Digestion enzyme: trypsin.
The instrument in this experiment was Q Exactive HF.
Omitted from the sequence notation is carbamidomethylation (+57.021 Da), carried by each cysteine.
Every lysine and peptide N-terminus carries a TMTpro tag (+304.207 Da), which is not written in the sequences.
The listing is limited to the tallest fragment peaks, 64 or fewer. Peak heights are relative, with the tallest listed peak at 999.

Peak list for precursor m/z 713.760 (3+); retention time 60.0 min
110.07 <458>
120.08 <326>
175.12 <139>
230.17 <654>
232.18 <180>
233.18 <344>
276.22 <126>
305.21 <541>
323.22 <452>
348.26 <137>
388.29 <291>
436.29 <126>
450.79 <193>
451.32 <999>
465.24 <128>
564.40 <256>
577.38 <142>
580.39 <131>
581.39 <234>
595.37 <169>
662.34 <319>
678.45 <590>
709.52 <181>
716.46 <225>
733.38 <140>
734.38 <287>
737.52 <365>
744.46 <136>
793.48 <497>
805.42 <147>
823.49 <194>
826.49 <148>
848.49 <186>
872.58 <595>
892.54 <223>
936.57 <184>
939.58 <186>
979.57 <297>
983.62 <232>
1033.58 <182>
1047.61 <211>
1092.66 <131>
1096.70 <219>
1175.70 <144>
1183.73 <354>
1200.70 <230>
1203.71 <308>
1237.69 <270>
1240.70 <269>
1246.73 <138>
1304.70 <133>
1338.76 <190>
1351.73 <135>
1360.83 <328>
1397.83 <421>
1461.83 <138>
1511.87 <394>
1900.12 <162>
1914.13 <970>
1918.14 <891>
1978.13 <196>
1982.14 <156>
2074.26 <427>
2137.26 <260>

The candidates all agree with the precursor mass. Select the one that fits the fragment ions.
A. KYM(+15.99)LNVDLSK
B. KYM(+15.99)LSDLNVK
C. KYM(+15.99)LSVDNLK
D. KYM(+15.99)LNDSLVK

C, sequence KYM(+15.99)LSVDNLK.

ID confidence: high, 99%
Fragment assignments:
* 451.32 = y1
* 564.40 = y2
* 678.45 = y3
* 793.48 = y4
* 892.54 = y5
* 979.57 = y6
* 1092.66 = y7
* 737.52 = b1
* 450.79 = b2(2+)
* 1047.61 = b3
* 1461.83 = b7
* 1175.70 = y8-CH4SO
* 1338.76 = y9-CH4SO
* 983.62 = b3-CH4SO
* 1096.70 = b4-CH4SO
* 1183.73 = b5-CH4SO
* 1397.83 = b7-CH4SO
* 1511.87 = b8-CH4SO
* 709.52 = a1
* 872.58 = a2
* 305.21 = tag ion